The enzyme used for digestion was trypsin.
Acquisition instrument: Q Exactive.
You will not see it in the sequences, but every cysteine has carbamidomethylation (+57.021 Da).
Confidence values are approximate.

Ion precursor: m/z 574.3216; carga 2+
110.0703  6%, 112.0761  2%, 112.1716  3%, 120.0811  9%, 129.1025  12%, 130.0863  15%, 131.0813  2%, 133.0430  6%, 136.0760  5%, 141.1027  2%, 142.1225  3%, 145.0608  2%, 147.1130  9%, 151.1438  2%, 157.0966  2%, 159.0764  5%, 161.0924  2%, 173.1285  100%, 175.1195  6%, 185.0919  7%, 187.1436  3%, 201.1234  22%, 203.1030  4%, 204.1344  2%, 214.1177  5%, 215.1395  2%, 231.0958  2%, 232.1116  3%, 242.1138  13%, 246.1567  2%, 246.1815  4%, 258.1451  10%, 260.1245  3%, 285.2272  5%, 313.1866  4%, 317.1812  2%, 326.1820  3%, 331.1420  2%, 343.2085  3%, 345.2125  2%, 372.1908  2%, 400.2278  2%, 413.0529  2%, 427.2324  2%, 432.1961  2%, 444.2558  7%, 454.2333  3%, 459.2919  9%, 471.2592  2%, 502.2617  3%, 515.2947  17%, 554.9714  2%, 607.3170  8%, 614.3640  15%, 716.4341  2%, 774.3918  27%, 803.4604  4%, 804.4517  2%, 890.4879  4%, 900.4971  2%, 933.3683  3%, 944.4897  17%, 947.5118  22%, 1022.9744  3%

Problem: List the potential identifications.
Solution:
1) SLGSSSAVNVVK (confidence 0.99)

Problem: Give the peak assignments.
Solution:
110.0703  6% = ?, 112.0761  2% = ?, 112.1716  3% = ?, 120.0811  9% = ?, 129.1025  12% = y1-H2O, 130.0863  15% = y1-NH3, 131.0813  2% = internal-SA-CO, 133.0430  6% = ?, 136.0760  5% = ?, 141.1027  2% = ?, 142.1225  3% = ?, 145.0608  2% = internal-GS, 147.1130  9% = y1, 151.1438  2% = ?, 157.0966  2% = ?, 159.0764  5% = internal-SA, 161.0924  2% = ?, 173.1285  100% = a2, 175.1195  6% = ?, 185.0919  7% = ?, 187.1436  3% = ?, 201.1234  22% = b2, 203.1030  4% = ?, 204.1344  2% = ?, 214.1177  5% = internal-VN, 215.1395  2% = ?, 231.0958  2% = ?, 232.1116  3% = ?, 242.1138  13% = ?, 246.1567  2% = ?, 246.1815  4% = y2, 258.1451  10% = b3, 260.1245  3% = ?, 285.2272  5% = ?, 313.1866  4% = internal-VNV, 317.1812  2% = ?, 326.1820  3% = ?, 331.1420  2% = ?, 343.2085  3% = ?, 345.2125  2% = ?, 372.1908  2% = internal-SAVN, 400.2278  2% = ?, 413.0529  2% = ?, 427.2324  2% = ?, 432.1961  2% = ?, 444.2558  7% = ?, 454.2333  3% = ?, 459.2919  9% = y4, 471.2592  2% = ?, 502.2617  3% = ?, 515.2947  17% = ?, 554.9714  2% = ?, 607.3170  8% = ?, 614.3640  15% = ?, 716.4341  2% = y7, 774.3918  27% = ?, 803.4604  4% = y8, 804.4517  2% = ?, 890.4879  4% = y9, 900.4971  2% = ?, 933.3683  3% = ?, 944.4897  17% = ?, 947.5118  22% = y10, 1022.9744  3% = ?

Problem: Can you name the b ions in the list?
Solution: b2 and b3.

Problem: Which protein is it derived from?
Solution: Small ribosomal subunit protein uS5 (rpsE, S5ZXB6, Treponema pedis), residues 134 to 145.

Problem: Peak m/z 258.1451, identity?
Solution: The peak at m/z 258.1451 is the ion b3, which here means the first 3 residues (SLG), charge 1+.

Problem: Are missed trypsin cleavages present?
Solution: No.